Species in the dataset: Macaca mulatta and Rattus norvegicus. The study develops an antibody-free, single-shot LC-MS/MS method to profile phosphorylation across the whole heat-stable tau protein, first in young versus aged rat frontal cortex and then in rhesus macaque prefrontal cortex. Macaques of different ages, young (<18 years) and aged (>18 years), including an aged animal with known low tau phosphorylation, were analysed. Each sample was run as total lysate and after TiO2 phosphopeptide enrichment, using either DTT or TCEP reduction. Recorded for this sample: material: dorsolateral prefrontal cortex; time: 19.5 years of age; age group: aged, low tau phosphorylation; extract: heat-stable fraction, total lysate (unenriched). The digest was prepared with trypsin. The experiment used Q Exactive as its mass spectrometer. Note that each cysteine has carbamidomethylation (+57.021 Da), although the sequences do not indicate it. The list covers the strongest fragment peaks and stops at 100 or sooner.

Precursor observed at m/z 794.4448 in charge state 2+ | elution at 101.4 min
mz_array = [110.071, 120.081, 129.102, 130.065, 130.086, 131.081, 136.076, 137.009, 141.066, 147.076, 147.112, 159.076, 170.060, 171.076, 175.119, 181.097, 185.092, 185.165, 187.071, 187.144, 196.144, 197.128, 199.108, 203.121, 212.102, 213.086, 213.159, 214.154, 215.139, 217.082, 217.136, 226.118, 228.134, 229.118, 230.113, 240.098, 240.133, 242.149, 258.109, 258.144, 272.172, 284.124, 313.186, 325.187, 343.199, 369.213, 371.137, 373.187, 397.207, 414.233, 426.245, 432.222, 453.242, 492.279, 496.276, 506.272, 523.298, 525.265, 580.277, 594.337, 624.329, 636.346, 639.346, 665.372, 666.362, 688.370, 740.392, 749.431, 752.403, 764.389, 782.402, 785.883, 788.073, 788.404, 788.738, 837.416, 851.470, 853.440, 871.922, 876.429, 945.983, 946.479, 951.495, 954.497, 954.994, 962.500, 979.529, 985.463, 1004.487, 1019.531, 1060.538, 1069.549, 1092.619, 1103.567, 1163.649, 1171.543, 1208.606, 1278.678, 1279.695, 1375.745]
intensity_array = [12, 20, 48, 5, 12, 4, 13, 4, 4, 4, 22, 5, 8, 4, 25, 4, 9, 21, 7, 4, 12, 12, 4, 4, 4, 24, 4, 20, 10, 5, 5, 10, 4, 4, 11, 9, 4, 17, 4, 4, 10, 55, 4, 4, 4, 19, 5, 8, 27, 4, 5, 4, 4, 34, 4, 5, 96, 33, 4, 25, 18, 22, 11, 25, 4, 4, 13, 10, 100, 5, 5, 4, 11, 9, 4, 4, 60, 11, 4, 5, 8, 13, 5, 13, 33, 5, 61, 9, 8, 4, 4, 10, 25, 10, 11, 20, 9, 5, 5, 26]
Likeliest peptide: VLPDALQVSAAPPGPR
Chance of being right: 0.99
PTMs: none; Elemental formula: C71H118N20O21; Matched intensity: 46%; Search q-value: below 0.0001; Neutral mass: 1586.875 Da; Stretches of unproven order: V1-L2, P13-G14
Matched peaks: 175.119 [y1+], 185.165 [a2+], 212.102 [internal SAA-H2O], 213.159 [b2+], 230.113 [internal SAA], 240.133 [internal AAP], 258.144 [internal VSA], 272.172 [y2+], 284.124 [internal PDA], 313.186 [internal ALQ], 397.207 [internal LPDA], 426.245 [y4+], 496.276 [b5+], 506.272 [y5-NH3+], 523.298 [y5+], 525.265 [internal PDALQ], 594.337 [y6+], 665.372 [y7+], 688.370 [y14++], 752.403 [y8+], 851.470 [y9+], 962.500 [y10-NH3+], 979.529 [y10+], 1092.619 [y11+], 1163.649 [y12+], 1278.678 [y13+]